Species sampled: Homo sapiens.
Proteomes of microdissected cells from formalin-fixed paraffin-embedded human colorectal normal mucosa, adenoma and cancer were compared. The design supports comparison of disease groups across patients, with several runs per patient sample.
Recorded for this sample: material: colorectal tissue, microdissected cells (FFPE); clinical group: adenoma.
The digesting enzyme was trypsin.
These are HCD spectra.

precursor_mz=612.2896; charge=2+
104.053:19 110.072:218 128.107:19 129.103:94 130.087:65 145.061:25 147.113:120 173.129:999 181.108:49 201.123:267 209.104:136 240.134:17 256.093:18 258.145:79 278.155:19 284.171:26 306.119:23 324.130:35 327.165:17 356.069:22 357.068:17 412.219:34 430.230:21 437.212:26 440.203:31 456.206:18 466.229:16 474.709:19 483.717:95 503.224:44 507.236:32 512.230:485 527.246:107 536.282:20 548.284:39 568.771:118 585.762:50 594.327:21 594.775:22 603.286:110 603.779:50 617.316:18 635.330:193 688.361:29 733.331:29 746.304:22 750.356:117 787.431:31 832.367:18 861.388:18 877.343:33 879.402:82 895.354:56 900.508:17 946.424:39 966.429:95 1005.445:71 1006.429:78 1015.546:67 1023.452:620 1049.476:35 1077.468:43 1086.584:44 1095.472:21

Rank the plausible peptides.
SLGSEDSRNMK, probability 99%

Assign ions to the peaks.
{"imm M": 104.053, "y1-18": 129.103, "y1-17": 130.087, "int(GS)": 145.061, "y1": 147.113, "a2": 173.129, "b2": 201.123, "b3-18": 240.134, "b3": 258.145, "y2": 278.155, "b4-18": 327.165, "y7^2": 440.203, "b5-18": 456.206, "y8-18^2": 474.709, "y8^2": 483.717, "y9-18^2": 503.224, "y9^2": 512.230, "y10^2": 568.771, "precursor-18^2": 603.286, "precursor-17^2": 603.779, "y5-18": 617.316, "y5": 635.330, "y6-17": 733.331, "y6": 750.356, "y7-18": 861.388, "y7": 879.402, "b9": 946.424, "y8": 966.429, "y9-18": 1005.445, "y9-17": 1006.429, "y9": 1023.452, "b10": 1077.468}
Probable co-eluting peptide: HADIVTTTTHK [z=2] - b2 209.104, y2 284.171, b3 324.130, b4 437.212, b5 536.282, y6 688.361, y7 787.431, y9 1015.546, y10 1086.584